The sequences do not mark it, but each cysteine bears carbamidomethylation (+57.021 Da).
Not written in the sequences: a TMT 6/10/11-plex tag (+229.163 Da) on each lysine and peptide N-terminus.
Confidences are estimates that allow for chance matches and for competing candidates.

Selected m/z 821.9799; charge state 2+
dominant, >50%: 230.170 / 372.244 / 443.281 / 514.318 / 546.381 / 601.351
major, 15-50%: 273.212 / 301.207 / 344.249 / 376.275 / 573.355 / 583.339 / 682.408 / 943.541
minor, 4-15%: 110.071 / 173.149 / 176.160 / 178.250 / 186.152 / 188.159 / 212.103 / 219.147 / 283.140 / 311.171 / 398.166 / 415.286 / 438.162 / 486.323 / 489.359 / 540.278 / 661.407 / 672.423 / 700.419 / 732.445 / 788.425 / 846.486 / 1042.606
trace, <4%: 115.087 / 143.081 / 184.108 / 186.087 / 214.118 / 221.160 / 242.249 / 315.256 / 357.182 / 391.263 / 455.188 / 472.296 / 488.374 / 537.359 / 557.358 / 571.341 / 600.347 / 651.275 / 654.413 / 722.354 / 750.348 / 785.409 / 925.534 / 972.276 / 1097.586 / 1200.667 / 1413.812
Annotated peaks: 376.275 (y1+), 489.359 (y2+), 546.381 (y3+), 661.407 (y4+), 732.445 (y5+), 846.486 (y6+), 943.541 (y7+), 1042.606 (y8+), 1200.667 (y10+), 301.207 (b1+), 372.244 (b2+), 443.281 (b3+), 514.318 (b4+), 601.351 (b5+), 700.419 (b6+), 1097.586 (b10+), 925.534 (y7-H2O+), 583.339 (b5-H2O+), 682.408 (b6-H2O+), 273.212 (a1+), 344.249 (a2+), 415.286 (a3+), 486.323 (a4+), 573.355 (a5+), 672.423 (a6+), 115.087 (int AA-CO), 143.081 (int AA), 184.108 (int PN-CO), 186.087 (int NA), 212.103 (int PN), 214.118 (int AAA), 283.140 (int PNA), 311.171 (int VPN), 398.166 (int PNAD), 455.188 (int PNADG), 230.170 (tag ion)
Top candidate: AAAASVPNADGLK 0.99
PTMs: only the fixed ones
Molecular formula: C66[13C]8H125N17[15N]2O22
Calculated mass: 1641.9456 Da
Error: -0.2 ppm
Explained intensity: 88%
Protein match: SH3 and PX domain-containing protein 2B (SH3PXD2B, A1X283)
Residues whose order the peaks leave open: none

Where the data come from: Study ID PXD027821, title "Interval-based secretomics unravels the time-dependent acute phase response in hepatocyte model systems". The sample material stems from Homo sapiens. Conditions of this sample: material: secretome (cell culture supernatant). The proteins had been digested by trypsin. MS instrument: Q Exactive.